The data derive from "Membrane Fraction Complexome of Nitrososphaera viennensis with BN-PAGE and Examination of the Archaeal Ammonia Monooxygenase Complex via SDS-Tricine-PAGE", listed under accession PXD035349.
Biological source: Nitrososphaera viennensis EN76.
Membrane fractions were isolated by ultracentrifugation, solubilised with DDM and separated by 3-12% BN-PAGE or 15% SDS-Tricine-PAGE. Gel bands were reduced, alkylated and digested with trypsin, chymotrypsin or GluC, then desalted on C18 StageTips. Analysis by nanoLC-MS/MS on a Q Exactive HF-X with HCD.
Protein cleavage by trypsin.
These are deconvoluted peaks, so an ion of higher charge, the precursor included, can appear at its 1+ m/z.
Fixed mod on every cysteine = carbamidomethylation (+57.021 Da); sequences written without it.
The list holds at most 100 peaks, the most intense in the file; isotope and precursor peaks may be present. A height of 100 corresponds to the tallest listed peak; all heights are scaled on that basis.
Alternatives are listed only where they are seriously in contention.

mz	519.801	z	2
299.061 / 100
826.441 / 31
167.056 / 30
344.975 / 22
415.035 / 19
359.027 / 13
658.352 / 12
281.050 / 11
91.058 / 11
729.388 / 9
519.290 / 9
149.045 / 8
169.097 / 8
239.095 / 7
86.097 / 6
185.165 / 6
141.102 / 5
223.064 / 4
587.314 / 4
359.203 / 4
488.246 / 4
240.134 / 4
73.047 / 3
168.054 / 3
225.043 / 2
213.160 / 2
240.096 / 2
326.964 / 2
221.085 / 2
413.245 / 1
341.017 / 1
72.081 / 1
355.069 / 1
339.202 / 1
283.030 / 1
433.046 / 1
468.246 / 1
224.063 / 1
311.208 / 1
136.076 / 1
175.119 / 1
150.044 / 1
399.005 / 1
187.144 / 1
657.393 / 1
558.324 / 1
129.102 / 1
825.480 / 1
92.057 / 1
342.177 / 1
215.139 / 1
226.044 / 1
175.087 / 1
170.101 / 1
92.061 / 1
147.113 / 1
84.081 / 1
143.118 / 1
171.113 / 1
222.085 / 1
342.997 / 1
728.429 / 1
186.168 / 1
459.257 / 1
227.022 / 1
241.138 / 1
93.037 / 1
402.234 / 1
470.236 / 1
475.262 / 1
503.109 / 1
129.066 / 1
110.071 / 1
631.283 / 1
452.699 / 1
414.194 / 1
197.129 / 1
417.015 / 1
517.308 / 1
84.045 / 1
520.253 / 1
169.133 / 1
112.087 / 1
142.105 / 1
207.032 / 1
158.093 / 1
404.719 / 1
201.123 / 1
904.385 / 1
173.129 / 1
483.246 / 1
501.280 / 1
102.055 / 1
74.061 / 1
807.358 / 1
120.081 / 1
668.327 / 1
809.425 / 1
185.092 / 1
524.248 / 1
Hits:
1. IVPAAVEPSR: 99%
PTMs: none | Elemental formula: C46H79N13O14 | Monoisotopic mass: 1037.5869 Da | Explained intensity: 23% | Bonds covered: 7 of 9 | Organism: Nitrososphaera viennensis | Precursor neutral mass: 1037.587 Da
Assigned peaks: 72.081: Imm-V | 84.045: Imm-E-H2O | 86.097: Imm-L/I | 102.055: Imm-E | 112.087: Imm-R-NH3 | 158.093: y1-NH3 | 175.119: y1 | 185.165: a2 | 186.168: a2+i | 213.160: b2 | 240.134: PAA internal | 241.138: PAA internal+i | 339.202: VPAA internal | 342.177: y3-NH3 | 359.203: y3 | 404.719: y8-H2O(2+) | 468.246: PAAVE internal | 470.236: y4-H2O | 488.246: y4 | 587.314: y5 | 658.352: y6 | 729.388: y7 | 826.441: y8